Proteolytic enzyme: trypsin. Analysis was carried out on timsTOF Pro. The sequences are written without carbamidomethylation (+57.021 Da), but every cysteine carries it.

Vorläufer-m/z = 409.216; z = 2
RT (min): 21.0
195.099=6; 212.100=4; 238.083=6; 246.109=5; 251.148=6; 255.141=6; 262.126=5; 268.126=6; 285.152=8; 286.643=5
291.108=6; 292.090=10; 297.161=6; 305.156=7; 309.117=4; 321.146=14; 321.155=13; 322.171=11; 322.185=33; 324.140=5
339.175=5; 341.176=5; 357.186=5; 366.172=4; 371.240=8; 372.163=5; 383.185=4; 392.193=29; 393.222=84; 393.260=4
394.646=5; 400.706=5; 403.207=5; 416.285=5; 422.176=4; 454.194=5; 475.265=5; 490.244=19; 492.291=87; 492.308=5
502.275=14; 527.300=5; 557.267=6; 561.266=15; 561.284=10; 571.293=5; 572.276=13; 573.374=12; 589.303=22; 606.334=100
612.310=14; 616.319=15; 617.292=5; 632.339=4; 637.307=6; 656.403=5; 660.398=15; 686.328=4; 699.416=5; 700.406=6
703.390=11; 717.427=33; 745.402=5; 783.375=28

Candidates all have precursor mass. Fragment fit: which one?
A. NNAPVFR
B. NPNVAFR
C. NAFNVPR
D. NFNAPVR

B. Compare the matched b and y ions: 2 for A, 6 for B, 2 for C and 2 for D.

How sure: 0.99
Explained peaks: 322.19 (y2 +FR) | 393.22 (y3 +A) | 492.29 (y4 +V) | 606.33 (y5 +N) | 703.39 (y6 +P) | 212.10 (b2 +NP) | 305.16 (y2-NH3) | 475.27 (y4-NH3) | 589.30 (y5-NH3) | 309.12 (b3-NH3) | 400.71 (p-NH3^2+) | 285.15 (int. NVA)